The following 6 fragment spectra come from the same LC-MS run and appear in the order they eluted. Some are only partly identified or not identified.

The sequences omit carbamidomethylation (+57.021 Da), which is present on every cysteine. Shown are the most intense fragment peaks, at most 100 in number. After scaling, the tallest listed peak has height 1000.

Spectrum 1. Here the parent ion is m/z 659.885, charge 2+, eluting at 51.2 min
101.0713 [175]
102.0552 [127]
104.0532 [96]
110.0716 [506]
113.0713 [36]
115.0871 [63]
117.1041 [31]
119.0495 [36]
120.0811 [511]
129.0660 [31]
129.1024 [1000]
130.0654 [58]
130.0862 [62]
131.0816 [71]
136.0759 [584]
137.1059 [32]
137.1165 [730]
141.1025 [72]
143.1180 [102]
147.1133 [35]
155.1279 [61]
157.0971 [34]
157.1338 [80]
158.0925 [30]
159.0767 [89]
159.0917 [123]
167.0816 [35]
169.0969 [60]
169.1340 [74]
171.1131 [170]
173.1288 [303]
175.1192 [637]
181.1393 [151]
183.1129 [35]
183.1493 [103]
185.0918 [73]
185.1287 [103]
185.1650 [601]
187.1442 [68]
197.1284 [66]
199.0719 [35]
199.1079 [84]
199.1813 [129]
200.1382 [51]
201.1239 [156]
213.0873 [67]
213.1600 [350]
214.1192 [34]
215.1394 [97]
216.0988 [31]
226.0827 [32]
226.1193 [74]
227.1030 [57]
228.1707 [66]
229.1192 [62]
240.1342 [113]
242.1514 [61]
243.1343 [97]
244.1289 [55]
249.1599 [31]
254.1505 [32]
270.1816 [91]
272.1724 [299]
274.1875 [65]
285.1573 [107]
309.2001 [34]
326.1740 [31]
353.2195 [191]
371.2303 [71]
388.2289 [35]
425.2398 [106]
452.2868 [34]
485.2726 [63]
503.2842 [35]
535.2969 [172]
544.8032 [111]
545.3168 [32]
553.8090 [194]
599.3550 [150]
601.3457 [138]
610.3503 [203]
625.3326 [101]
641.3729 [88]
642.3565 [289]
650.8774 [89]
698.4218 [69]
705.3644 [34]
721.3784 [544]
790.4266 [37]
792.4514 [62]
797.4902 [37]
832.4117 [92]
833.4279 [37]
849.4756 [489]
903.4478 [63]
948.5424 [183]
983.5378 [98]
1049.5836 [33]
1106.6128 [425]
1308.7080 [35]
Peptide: VLGTVKWFNVR [secure, 99%]
Mods: none | Order not shown by the fragments: none
Fragment ions: 120.08 is imm F | 158.09 is y1-NH3+ | 159.09 is imm W | 175.12 is y1+ | 185.17 is a2+ | 213.16 is b2+ | 270.18 is b3+ | 274.19 is y2+ | 353.22 is b4-H2O+ | 371.23 is b4+ | 388.23 is y3+ | 425.24 is y6++ | 452.29 is b5-H2O+ | 535.30 is y4+ | 544.80 is y9-H2O++ | 553.81 is y9++ | 601.35 is y10-H2O++ | 610.35 is y10++ | 650.88 is parent-H2O++ | 721.38 is y5+ | 849.48 is y6+ | 948.54 is y7+ | 1049.58 is y8+ | 1106.61 is y9+

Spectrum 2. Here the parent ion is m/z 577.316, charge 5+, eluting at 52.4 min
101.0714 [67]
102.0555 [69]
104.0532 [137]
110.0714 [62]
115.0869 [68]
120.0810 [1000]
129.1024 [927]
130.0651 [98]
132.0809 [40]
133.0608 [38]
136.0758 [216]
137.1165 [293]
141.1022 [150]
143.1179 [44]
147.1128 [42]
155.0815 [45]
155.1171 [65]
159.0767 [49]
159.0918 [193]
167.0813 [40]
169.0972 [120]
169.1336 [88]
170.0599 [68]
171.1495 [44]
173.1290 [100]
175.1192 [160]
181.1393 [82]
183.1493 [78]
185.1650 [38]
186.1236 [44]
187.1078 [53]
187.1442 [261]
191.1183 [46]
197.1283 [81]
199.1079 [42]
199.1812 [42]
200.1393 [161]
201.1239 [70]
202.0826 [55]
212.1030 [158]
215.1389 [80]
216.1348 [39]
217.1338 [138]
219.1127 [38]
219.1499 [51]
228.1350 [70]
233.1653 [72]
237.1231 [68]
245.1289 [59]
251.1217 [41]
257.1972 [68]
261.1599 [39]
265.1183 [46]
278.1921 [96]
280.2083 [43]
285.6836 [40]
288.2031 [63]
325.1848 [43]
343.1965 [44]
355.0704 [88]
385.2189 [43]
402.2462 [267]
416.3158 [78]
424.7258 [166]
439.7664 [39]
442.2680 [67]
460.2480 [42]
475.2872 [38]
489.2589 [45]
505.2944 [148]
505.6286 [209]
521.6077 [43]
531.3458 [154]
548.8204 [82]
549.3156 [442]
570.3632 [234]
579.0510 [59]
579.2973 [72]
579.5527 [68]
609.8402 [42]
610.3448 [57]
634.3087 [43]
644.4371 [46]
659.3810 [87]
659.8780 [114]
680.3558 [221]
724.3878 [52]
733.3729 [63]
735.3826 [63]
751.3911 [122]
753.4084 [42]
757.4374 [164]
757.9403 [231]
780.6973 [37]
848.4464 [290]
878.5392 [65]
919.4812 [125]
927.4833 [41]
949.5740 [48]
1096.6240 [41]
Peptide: KKVVDPFSKKDWYDVKAPAMFNIR [probable, 90%]
Mods: none | Species: Homo sapiens | Order not shown by the fragments: V3-D5, P6-K16
Fragment ions: 104.05 is imm M | 120.08 is imm F | 129.10 is b2++ | 136.08 is imm Y | 141.10 is int(AP-CO) | 159.09 is imm W | 169.10 is int(AP) | 175.12 is y1+ | 200.14 is int(KA) | 216.13 is int(SK) | 217.13 is int(PF-CO) | 228.14 is int(NI) | 245.13 is int(PF) | 257.20 is b2+ | 285.68 is b5++ | 288.20 is y2+ | 343.20 is int(DVK) | 385.22 is y3-NH3+ | 402.25 is y3+ | 424.73 is y7++ | 442.27 is int(KVVD) | 460.25 is y8++ | 549.32 is y4+ | 570.36 is b5+ | 680.36 is y5+ | 751.39 is y6+ | 848.45 is y7+ | 919.48 is y8+

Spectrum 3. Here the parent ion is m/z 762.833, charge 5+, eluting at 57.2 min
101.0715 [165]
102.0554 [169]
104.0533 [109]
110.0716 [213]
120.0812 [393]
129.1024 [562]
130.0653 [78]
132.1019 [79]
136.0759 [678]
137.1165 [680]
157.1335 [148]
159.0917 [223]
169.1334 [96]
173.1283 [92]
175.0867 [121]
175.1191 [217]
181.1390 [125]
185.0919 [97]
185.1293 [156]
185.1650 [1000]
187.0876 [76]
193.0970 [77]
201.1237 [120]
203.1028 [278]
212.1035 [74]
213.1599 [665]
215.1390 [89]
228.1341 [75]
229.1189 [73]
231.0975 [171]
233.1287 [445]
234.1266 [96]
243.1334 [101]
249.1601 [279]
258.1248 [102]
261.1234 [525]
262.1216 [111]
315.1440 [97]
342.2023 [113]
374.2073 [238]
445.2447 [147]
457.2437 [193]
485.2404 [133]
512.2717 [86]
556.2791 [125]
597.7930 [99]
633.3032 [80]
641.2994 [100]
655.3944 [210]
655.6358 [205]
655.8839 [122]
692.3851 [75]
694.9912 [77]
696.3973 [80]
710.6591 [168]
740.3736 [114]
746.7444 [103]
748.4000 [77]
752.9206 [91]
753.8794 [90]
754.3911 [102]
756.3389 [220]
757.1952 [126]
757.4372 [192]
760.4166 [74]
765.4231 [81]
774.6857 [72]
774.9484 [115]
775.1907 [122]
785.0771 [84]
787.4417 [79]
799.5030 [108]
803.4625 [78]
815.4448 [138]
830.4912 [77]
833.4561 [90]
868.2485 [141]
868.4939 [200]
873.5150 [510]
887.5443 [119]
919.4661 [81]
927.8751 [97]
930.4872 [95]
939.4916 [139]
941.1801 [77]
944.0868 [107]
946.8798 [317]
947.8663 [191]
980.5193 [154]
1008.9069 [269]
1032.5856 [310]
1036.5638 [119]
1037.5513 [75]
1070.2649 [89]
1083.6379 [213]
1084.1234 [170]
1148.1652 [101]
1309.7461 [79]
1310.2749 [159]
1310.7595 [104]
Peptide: IVEPYIAWGYPNLKSVNELIYKRGYGKINKKR [probable, 90%]
Mods: none | Species: Homo sapiens | Order not shown by the fragments: I1-V2, P4-Y5, P11-K14, S15-E18, L19-K31
Fragment ions: 102.06 is imm E | 136.08 is imm Y | 159.09 is imm W | 175.12 is y1+ | 185.17 is a2+ | 213.16 is b2+ | 315.14 is int(AWG) | 342.20 is b3+ | 374.21 is int(PYI) | 445.24 is int(PYIA) | 873.52 is y22+++ | 927.88 is y23+++ | 946.88 is y24+++ | 1008.91 is y25+++ | 1032.59 is y26+++ | 1037.55 is b18++ | 1070.26 is y27+++ | 1083.64 is y18++ | 1309.75 is y22++

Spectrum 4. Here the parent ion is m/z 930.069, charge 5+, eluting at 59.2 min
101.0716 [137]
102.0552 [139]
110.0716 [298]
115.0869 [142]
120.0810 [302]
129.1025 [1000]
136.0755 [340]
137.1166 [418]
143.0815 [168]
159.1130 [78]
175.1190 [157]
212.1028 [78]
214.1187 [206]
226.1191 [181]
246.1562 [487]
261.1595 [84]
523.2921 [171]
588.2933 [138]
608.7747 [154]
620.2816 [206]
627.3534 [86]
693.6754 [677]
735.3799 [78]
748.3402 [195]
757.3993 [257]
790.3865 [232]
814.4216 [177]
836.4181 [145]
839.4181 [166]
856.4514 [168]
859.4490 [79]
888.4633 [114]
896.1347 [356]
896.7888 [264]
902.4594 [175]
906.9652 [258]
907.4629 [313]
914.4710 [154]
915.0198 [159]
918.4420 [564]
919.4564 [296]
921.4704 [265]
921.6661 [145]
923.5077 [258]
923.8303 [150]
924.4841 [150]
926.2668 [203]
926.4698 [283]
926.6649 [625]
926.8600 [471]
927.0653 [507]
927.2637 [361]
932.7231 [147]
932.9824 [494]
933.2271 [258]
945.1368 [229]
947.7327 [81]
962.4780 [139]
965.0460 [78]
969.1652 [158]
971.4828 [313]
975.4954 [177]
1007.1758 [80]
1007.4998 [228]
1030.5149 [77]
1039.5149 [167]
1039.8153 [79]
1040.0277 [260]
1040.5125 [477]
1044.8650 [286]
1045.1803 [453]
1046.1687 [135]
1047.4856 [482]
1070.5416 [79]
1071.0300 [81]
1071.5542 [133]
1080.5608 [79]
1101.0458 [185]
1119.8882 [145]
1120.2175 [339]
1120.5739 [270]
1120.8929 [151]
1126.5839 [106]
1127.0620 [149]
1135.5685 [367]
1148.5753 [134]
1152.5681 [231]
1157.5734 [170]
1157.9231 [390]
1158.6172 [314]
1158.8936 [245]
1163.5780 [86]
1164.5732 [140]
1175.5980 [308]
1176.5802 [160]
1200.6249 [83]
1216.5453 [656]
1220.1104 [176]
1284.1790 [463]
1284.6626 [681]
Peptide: AAALEFLNRFEEAKRTYEEGLKHEAN(deam)NPQLKEGLQNMEAR [uncertain, 55%]; else AAALEFLNRFEEAKRTYEEGLKHEANN(deam)PQLKEGLQNMEAR [outside chance, 20%]; else AAALEFLN(deam)RFEEAKRTYEEGLKHEANNPQLKEGLQNMEAR [outside chance, 10%]; else AAALEFLNRFEEAKRTYEEGLKHEANNPQLKEGLQNMEAR as its M+1 isotope [outside chance, 5%]
Species: Homo sapiens
Fragment ions for the first candidate: 101.07 is imm Q | 102.06 is imm E | 110.07 is imm H | 115.09 is a2+ | 120.08 is imm F | 136.08 is imm Y | 143.08 is b2+ | 175.12 is y1+ | 214.12 is b3+ | 246.16 is y2+ | 588.29 is y10++ | 620.28 is y5+ | 748.34 is y6+ | 757.40 is y13++ | 814.42 is y14++ | 836.42 is y22+++ | 856.45 is b22+++ | 907.46 is y16++ | 918.44 is y8+ | 924.48 is b16++ | 926.47 is parent-H2O^5 | 926.66 is parent-NH3^5 | 926.86 is parent-NH3^5 isotope | 927.07 is parent-NH3^5 2nd isotope | 927.26 is parent-NH3^5 3rd isotope | 945.14 is b24+++ | 1007.18 is b26+++ | 1040.51 is y18++ | 1045.18 is b27+++ | 1047.49 is y9+ | 1070.54 is b18++ | 1120.22 is b29+++ | 1152.57 is y20-NH3++ | 1157.57 is y10-H2O+ | 1157.92 is b30+++ | 1163.58 is b20++ | 1175.60 is y10+ | 1200.62 is b31+++ | 1220.11 is b21++ | 1284.18 is b22++

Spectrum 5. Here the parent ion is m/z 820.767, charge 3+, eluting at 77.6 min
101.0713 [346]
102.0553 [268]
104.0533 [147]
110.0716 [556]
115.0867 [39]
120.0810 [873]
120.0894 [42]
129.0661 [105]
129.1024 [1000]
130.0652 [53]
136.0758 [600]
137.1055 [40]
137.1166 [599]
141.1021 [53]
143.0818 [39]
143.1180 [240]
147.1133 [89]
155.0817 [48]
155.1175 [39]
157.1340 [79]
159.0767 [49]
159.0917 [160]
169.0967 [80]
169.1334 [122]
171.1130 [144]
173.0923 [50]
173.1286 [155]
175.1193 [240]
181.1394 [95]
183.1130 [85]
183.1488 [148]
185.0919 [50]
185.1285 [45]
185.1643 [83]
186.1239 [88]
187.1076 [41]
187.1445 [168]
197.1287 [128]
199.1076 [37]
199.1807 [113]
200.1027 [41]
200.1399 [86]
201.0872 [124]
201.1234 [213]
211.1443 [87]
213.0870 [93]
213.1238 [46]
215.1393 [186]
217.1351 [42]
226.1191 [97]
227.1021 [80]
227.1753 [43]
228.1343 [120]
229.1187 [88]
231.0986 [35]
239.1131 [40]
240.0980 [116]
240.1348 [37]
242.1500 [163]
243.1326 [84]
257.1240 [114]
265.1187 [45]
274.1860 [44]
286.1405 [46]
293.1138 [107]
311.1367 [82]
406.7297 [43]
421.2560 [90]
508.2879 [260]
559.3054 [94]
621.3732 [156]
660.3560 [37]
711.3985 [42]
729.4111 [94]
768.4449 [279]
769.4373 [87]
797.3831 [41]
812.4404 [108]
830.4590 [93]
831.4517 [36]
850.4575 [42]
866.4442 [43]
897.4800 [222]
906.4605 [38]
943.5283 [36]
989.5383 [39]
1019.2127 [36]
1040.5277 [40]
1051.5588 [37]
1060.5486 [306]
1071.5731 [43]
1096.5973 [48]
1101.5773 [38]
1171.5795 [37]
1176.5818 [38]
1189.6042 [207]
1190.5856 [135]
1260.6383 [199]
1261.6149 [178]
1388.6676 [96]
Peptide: AVKESTITLQQAEYEFLSFVR as its M+1 isotope [probable, 90%]
Mods: none | Species: Homo sapiens | Order not shown by the fragments: A1-V2, K3-I7
Fragment ions: 101.07 is imm Q | 102.06 is imm E | 120.08 is imm F | 136.08 is imm Y | 141.10 is b3-H2O++ | 143.12 is a2+ | 171.11 is b2+ | 175.12 is y1+ | 274.19 is y2+ | 406.73 is b8-H2O++ | 421.26 is y3+ | 508.29 is y4+ | 621.37 is y5+ | 711.40 is b7-H2O+ | 729.41 is b7+ | 768.44 is y6+ | 812.44 is b8-H2O+ | 830.46 is b8+ | 897.48 is y7+ | 943.53 is b9+ | 1060.55 is y8+ | 1171.58 is y9-H2O+ | 1189.60 is y9+ | 1260.64 is y10+ | 1388.67 is y11+

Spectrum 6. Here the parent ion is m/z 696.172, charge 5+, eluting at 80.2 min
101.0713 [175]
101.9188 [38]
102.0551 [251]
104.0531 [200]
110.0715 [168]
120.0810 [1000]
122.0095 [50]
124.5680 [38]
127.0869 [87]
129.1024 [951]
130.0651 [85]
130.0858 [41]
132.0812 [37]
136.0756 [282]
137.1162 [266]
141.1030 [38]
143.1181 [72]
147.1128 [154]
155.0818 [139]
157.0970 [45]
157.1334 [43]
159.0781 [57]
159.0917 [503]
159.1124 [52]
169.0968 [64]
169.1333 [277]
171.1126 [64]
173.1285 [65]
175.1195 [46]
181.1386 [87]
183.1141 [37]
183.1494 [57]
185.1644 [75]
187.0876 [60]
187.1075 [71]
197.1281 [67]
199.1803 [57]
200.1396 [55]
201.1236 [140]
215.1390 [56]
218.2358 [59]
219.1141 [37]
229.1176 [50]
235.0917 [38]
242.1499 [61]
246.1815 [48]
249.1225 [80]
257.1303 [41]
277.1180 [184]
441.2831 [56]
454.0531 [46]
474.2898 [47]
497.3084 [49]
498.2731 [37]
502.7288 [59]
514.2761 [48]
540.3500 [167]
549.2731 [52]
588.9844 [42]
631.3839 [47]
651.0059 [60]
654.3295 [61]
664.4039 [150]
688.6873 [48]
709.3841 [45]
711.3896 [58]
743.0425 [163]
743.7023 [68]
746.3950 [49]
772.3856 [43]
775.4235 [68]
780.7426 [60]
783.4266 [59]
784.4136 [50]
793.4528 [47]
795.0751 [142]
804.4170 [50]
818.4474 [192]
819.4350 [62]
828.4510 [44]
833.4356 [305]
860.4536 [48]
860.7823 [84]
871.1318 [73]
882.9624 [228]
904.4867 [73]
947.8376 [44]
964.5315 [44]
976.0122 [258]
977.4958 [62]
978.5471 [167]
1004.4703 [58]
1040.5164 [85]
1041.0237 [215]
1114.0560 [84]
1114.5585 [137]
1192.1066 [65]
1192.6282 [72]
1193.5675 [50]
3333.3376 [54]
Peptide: AKQIVWNGPVGVFEWEAFARGTKALMDEVVK as its M+1 isotope [favoured, 70%]; else AKQIVWN(deam)GPVGVFEWEAFARGTKALMDEVVK [outside chance, 20%]
Species: Homo sapiens
Fragment ions for the first candidate: 101.07 is imm Q | 102.06 is imm E | 104.05 is imm M | 120.08 is imm F | 129.10 is y1-H2O+ | 130.09 is y1-NH3+ | 147.11 is y1+ | 159.09 is imm W | 173.13 is y3++ | 183.11 is b2-NH3+ | 200.14 is b2+ | 246.18 is y2+ | 441.28 is b4+ | 474.29 is y4+ | 540.35 is b5+ | 588.98 is y16+++ | 651.01 is y17+++ | 709.38 is y13++ | 743.04 is y19+++ | 795.08 is y21+++ | 818.45 is y15++ | 833.44 is y7+ | 860.45 is y23+++ | 860.78 is y23+++ isotope | 882.96 is y16++ | 904.49 is y8+ | 976.01 is y17++ | 1040.52 is y18++ | 1041.02 is y18++ isotope | 1114.06 is y19++ | 1114.56 is y19++ isotope | 1192.11 is y21++

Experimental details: Sample organism: Homo sapiens. The proteins had been digested by trypsin. The data were collected using HCD fragmentation.